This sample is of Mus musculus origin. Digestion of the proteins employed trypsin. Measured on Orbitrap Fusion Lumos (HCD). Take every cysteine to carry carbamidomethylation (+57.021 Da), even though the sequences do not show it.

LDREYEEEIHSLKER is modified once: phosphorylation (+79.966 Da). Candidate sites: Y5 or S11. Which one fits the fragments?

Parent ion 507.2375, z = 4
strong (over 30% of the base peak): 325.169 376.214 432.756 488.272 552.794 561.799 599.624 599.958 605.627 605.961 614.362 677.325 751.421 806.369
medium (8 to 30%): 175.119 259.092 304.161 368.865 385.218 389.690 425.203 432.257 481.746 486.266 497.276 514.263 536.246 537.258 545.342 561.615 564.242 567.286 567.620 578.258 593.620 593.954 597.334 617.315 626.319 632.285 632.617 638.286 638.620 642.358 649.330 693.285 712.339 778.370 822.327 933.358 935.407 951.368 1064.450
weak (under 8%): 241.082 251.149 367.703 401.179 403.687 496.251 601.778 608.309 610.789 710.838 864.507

Supporting ion data: y6++ at 425.203, b5 at 677.325 and b6 at 806.369. Fit: S11, not Y5. The site turns out to be S11: LDREYEEEIHS[Phospho]LKER.

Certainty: 99%
Matched peaks: {"y1": 175.12, "y2": 304.16, "y3": 432.26, "y4": 545.34, "y5": 712.34, "y6++": 425.20, "y7++": 481.75, "y9++": 610.79, "y14+++": 638.29, "b3": 385.22, "b4": 514.26, "b5": 677.33, "b6": 806.37, "b6++": 403.69, "b7": 935.41, "b8": 1064.45, "y5-H3PO4": 614.36, "y6-H3PO4": 751.42, "y6-H3PO4++": 376.21, "y7-H3PO4": 864.51, "y7-H3PO4++": 432.76, "y8-H3PO4++": 497.28, "y8-H2O++": 537.26, "y9-H3PO4++": 561.80, "y9-H2O++": 601.78, "y10-H3PO4++": 626.32, "b4-H2O": 496.25, "a4": 486.27, "a5": 649.33, "a6": 778.37, "int. EE-H2O": 241.08, "int. IH": 251.15, "int. EE": 259.09, "int. DRE": 401.18, "int. DREY": 564.24, "int. REYE": 578.26, "y14+++ isotope": 638.62}